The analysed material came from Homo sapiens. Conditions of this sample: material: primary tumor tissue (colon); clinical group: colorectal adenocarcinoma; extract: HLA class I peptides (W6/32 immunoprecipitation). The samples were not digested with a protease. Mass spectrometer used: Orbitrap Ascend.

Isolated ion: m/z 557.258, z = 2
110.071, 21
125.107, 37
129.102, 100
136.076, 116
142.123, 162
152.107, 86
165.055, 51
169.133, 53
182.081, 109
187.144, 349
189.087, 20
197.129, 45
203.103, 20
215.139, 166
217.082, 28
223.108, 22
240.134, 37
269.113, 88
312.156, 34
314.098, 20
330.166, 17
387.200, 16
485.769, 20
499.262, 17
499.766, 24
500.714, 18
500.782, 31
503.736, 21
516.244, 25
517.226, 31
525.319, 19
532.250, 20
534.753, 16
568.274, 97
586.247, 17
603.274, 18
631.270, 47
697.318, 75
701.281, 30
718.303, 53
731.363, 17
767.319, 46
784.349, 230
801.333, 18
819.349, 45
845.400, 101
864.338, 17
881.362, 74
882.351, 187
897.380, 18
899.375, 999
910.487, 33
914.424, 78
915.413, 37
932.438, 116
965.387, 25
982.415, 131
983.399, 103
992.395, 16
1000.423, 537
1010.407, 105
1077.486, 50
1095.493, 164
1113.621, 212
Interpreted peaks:
136.076 imm(Y)
182.081 y1+
187.144 a2+
189.087 int(TD-CO)
197.129 b2-H2O+
215.139 b2+
217.082 int(TD)
269.113 y2+
312.156 b3-H2O+
330.166 b3+
387.200 int(KGNS)
500.714 y9++
568.274 y5+
697.318 y6+
731.363 b7+
767.319 y7-NH3+
784.349 y7+
845.400 b8+
881.362 y8-H2O+
882.351 y8-NH3+
899.375 y8+
914.424 b9-H2O+
915.413 b9-NH3+
932.438 b9+
982.415 y9-H2O+
983.399 y9-NH3+
1000.423 y9+
Best candidate: LTDSEKGNSY
Posterior probability: 99%
Modified residues: none; Monoisotopic mass: 1112.4986 Da; Explained intensity: 69%; Bonds covered: 8 of 9; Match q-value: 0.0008; Precursor neutral mass: 1112.501 Da